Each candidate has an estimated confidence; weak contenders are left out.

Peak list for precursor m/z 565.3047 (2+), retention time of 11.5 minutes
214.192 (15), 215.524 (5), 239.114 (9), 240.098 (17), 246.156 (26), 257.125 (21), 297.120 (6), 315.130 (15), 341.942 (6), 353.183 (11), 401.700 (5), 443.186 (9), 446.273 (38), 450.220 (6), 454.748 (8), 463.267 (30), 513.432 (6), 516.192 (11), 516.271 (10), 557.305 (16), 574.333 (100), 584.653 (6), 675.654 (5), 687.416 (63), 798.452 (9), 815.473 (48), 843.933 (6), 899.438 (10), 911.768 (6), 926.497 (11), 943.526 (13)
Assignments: y2 +AR 246.156, y3 +K(+72.02) 446.273, y4 +Q 574.333, y5 +I 687.416, y6 +Q 815.473, y7 +Q 943.526, b3 +GEQ 315.130, b4 +Q 443.186, y4-NH3 557.305, y6-NH3 798.452, b3-H2O 297.120, QQ internal 257.125
Top candidate: GEQQIQK(+72.02)AR
Probability correct: 90%
Mods: lactylation on K7 | Share of listed intensity explained: 67% | Bonds covered: 6 of 8 | Protein match: FACT complex subunit SPT16 (SUPT16H, Q9Y5B9) | Precursor neutral mass: 1128.595 Da

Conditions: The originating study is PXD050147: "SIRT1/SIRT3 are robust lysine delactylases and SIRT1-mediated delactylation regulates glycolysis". Species sampled: Homo sapiens. Conditions of this sample: strain: HepG2; material: cells; health: hepatoblastoma; genotype: wild type; extract: lysine lactylation peptide enrichment (pan anti-Kla). enzyme=trypsin. Peptides were fragmented with HCD and the spectra were recorded on Q Exactive HF.